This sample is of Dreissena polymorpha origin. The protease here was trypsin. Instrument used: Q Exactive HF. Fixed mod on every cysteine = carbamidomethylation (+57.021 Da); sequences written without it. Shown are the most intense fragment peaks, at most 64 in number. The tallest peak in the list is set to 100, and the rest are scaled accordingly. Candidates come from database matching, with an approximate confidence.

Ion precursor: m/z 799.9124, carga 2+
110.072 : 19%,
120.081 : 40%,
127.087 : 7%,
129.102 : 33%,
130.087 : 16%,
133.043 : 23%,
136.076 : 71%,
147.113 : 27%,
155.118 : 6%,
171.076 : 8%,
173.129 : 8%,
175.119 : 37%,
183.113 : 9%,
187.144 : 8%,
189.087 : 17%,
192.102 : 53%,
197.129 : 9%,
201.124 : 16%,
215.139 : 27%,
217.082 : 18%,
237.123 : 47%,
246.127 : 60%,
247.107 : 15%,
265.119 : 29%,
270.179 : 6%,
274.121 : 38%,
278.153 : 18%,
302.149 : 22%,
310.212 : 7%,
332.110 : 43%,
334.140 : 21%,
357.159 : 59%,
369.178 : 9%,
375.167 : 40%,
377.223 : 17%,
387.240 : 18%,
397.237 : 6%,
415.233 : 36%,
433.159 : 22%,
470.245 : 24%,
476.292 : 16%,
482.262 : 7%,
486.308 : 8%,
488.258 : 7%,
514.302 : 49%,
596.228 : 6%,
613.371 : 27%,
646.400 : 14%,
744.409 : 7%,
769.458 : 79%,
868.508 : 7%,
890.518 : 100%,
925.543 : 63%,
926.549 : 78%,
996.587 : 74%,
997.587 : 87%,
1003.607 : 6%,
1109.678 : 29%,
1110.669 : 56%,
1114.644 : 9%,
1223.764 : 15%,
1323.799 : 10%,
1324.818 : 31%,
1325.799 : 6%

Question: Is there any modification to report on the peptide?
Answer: No, there is none to report.

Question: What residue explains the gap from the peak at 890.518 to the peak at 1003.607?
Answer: Gap of 113.089 observed, consistent with residue mass 113.084 for leucine or isoleucine (L/I).

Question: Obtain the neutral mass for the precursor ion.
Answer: It comes to 1597.810 Da, via (m/z − 1.00728) × 2.

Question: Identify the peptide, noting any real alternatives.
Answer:
1) YTSEDIPFGLVVMK (99%)

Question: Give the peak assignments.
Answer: 120.081 immonium F | 129.102 y1-18 | 130.087 y1-17 | 136.076 immonium Y | 147.113 y1 | 237.123 a2 | 247.107 b2-18 | 265.119 b2 | 278.153 y2 | 302.149 internal PFG | 332.110 internal SED | 334.140 b3-18 | 377.223 y3 | 397.237 y7^2+ | 415.233 internal IPFG | 433.159 internal TSED | 476.292 y4 | 514.302 internal PFGLV | 596.228 b5 | 613.371 internal PFGLVV | 646.400 y6 | 890.518 y8 | 1003.607 y9
Looks chimeric with: CITLLAGVPAAEIIR/2 at m/z 798.96, with 175.119 y1 | 274.121 b2 | 488.258 b4 | 769.458 y7 | 925.543 y9 | 996.587 y10 | 1109.678 y11 | 1323.799 y13